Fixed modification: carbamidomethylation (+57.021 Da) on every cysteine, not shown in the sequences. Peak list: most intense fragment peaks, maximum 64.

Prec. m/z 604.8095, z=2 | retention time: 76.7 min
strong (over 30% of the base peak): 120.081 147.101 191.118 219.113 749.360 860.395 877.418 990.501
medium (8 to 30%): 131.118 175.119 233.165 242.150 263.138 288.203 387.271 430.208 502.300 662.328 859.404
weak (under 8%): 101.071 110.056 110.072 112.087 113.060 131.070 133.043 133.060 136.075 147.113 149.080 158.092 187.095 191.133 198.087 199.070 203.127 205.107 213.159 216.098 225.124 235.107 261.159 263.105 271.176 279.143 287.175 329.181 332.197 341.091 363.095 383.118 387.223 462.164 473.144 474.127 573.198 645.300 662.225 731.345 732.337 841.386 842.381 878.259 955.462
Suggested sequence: AFIQSCDVLR (99%)
Chemical formula: C52H85N15O16S
Calculated monoisotopic mass: 1207.6019 Da
Explained intensity: 82%
Cleavages seen: 8 of 9
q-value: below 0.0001
Source protein: Cilia- and flagella-associated protein 53 (CFAP53, A8IRJ7)
Position in protein: 131-140
Species: Chlamydomonas reinhardtii
Peaks accounted for: 101.07 Imm-Q; 112.09 Imm-R-NH3; 120.08 Imm-F; 133.04 Imm-C(cam); 158.09 y(1)-NH3; 175.12 y(1); 191.12 a(2); 198.09 internal-QS-H2O; 213.16 internal-VL; 216.10 internal-QS; 219.11 b(2); 233.17 internal-FI-CO; 242.15 internal-IQ; 261.16 internal-FI; 271.18 y(2)-NH3; 288.20 y(2); 329.18 internal-IQS; 332.20 b(3); 363.10 internal-SCD; 387.27 y(3); 430.21 y(7)-H2O^2; 462.16 internal-SCDV; 502.30 y(4); 645.30 y(5)-NH3; 662.33 y(5); 731.35 y(6)-H2O; 732.34 y(6)-NH3; 749.36 y(6); 859.40 y(7)-H2O; 860.40 y(7)-NH3; 877.42 y(7); 990.50 y(8)

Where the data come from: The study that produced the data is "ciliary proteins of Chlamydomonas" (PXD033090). Taxonomy: Chlamydomonas reinhardtii. Conditions of this sample: strain: 21gr (CC-1690, mt+); genotype: wild type; material: cilia. Peptides were generated by digestion with trypsin. The spectra come from Q Exactive HF, and fragmentation was by HCD.